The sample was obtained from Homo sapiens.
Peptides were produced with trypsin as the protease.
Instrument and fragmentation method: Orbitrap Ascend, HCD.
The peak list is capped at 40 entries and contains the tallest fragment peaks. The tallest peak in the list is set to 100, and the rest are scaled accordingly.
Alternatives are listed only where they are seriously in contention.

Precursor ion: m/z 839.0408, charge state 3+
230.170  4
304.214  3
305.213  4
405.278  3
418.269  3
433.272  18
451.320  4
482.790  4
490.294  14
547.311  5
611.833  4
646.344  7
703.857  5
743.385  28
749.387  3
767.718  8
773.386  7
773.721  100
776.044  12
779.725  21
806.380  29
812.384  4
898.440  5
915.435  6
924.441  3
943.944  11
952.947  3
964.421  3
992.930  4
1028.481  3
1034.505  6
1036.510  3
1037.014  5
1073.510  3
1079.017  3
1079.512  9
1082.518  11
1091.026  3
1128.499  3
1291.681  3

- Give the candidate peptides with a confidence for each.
  [TMTpro]-QGPPC[Carbamidomethyl]S[Phospho]DS[Phospho]EEEVERK[TMTpro], high, 99%

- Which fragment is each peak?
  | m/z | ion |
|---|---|
| 304.214 | y2++ |
| 305.213 | tag ion |
| 405.278 | a1 |
| 418.269 | y4++ |
| 433.272 | b1 |
| 451.320 | y1 |
| 482.790 | y5++ |
| 490.294 | b2 |
| 547.311 | y6++ |
| 611.833 | y7++ |
| 646.344 | y8-H3PO4++ |
| 703.857 | y9-H3PO4++ |
| 806.380 | p-H3PO4+++ |
| 964.421 | y13-H3PO4++ |
| 992.930 | y14-H3PO4++ |
| 1028.481 | b7-H3PO4 |
| 1291.681 | y8-H3PO4 |